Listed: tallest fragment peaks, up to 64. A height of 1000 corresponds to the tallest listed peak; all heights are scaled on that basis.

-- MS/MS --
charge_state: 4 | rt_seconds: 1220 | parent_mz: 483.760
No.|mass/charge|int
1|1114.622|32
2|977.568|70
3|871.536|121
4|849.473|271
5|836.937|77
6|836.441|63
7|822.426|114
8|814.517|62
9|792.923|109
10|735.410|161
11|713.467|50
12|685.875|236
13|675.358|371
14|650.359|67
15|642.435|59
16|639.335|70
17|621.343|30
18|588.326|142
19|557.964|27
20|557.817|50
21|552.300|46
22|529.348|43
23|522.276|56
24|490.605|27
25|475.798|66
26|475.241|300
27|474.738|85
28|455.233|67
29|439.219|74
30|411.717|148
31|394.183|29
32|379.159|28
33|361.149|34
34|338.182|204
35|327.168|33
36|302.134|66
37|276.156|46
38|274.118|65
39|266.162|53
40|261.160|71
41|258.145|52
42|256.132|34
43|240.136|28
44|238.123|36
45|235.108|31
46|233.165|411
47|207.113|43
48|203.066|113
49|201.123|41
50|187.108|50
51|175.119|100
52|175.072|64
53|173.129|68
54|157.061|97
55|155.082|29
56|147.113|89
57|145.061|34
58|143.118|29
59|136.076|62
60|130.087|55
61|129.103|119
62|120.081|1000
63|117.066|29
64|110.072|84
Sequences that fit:
1) FLSDVANAHKPLSLYEK: 0.99
Modified residues: none
Formula: C89H138N22O26
Monoisotopic mass: 1931.0153 Da
Bond coverage: 13 of 16
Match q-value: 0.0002
Protein match: ParB family protein (VC_A1114, Q9KKJ3)
Taxon: Vibrio cholerae
Order taken from the database: F1-L2, N7-A8, P11-L12
What each peak is: H immonium at 110.07, F immonium at 120.08, y1-H2O at 129.10, y1-NH3 at 130.09, Y immonium at 136.08, y1 at 147.11, int. LS-CO at 173.13, int. SD-CO at 175.07, int. LS at 201.12, int. SD at 203.07, a2 at 233.17, y2-H2O at 258.15, b2 at 261.16, int. HK at 266.16, y2 at 276.16, int. SDV at 302.13, int. ANAH at 394.18, y3 at 439.22, y13^3 at 490.61, y4 at 552.30, y9^2 at 557.82, y15^3 at 557.96, y5 at 639.34, y11^2 at 650.36, y12^2 at 685.88, y13^2 at 735.41, y14^2 at 792.92, y15^2 at 836.44, y15^2 13C at 836.94, y7 at 849.47, y8 at 977.57, y9 at 1114.62

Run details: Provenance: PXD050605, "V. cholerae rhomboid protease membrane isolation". The sample under study is from Vibrio cholerae O1 biovar El Tor str. N16961. The sample: strain: N16961; material: membrane fraction; fraction: gel band 10. The protein sample was treated with trypsin for digestion. The spectra were recorded on Orbitrap Fusion Lumos.